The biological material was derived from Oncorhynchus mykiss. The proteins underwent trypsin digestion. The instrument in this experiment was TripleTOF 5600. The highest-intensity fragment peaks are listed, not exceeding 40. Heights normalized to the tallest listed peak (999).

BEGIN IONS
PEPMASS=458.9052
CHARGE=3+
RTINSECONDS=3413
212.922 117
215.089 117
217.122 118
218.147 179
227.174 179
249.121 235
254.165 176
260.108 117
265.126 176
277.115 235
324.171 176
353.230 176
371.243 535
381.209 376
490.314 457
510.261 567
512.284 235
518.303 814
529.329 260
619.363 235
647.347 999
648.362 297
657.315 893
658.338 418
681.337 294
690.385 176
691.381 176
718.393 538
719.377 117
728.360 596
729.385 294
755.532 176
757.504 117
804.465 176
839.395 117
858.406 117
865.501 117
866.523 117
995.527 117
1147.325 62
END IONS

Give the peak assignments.
y_2 (218.147), y_3 (381.209), y_4 (510.261), y_5 (657.315), y_6 (728.360), b_3 (371.243), b_4 (518.303), b_5 (647.347), b_5^2 (324.171), b_6 (718.393), y_7-H2O (839.395), b_3-H2O (353.230), a_4 (490.314), a_6 (690.385), int. TF (249.121), int. FE (277.115)

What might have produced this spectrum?
RLTFEAFEYAK
P(correct): 0.99
Other candidates: none close

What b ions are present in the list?
b3, b4, b5 and b6.

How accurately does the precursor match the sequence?
Using the theoretical m/z of 458.9066, one obtains an error of -3.0 ppm.

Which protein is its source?
Regulator of microtubule dynamics protein 1 (rmdn1, A0A8C7S7E7), residues 138 to 148.